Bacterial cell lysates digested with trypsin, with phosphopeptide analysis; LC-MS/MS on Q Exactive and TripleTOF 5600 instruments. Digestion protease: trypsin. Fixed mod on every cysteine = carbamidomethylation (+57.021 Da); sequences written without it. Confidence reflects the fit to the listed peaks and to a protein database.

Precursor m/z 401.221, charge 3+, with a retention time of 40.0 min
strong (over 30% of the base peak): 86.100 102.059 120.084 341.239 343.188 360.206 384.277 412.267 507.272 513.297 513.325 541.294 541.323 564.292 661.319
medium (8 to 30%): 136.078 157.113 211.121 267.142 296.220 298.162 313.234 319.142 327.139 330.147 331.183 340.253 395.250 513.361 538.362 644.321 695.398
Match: RAIAEPGFNAR
Estimated confidence: very strong, 99%
Also possible: none in contention
Mods: none
Formula: C52H84N18O15
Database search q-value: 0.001
Measured neutral mass: 1200.641 Da
Ion assignments: a4 at 384.28, b4 at 412.27, y5 at 564.29, b5 at 541.32, a5 at 513.33, y4 at 507.27, y3 at 360.21, Imm-E at 102.06, Imm-F at 120.08, y3-NH3 at 343.19, Imm-L/I at 86.10, b3 at 341.24, b2-NH3 at 211.12, a3 at 313.23, y6 2+ at 331.18, y1-H2O at 157.11, b4-NH3 at 395.25, int(GFN) at 319.14, y6-NH3 at 644.32, b7 at 695.40